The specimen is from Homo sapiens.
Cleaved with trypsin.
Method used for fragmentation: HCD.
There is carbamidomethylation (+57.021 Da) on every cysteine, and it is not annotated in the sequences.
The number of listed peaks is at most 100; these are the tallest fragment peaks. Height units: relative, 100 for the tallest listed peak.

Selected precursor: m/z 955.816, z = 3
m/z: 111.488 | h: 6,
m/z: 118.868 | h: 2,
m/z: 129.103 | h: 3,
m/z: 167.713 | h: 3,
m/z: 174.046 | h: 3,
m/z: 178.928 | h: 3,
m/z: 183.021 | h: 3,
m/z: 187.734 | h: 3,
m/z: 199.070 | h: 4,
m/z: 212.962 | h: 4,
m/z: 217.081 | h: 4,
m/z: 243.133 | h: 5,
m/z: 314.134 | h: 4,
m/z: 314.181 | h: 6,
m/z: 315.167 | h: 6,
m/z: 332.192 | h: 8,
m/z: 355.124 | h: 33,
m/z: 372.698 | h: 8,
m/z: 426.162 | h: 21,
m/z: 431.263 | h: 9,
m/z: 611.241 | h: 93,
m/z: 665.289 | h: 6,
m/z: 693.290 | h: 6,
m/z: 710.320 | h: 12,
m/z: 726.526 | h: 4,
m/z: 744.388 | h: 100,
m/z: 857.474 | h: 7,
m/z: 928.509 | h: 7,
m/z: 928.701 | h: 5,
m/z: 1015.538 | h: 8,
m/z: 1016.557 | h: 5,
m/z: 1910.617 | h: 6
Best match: [Gln->pyro-Glu]-QENANAVLLELLEDTDVSAIPSEVQGK
Est. probability: 90%
Modified residues: cyclisation to pyroglutamate on the N-terminus
Formula: C123H201N31O47
Protein match: Paraneoplastic antigen Ma2 (PNMA2, Q9UL42)
Residues: 59-85
Measured neutral mass: 2864.426 Da
Peak annotations: 332.192 y3 | 431.263 y4 | 744.388 y7 | 372.698 y7 2+ | 857.474 y8 | 928.509 y9 | 1015.538 y10 | 355.124 b3 | 426.162 b4 | 611.241 b6 | 129.103 y1-H2O | 314.181 y3-H2O | 315.167 y3-NH3 | 693.290 b7-NH3 | 199.070 internal-DT-H2O | 217.081 internal-DT | 243.133 internal-LE | 314.134 internal-PSE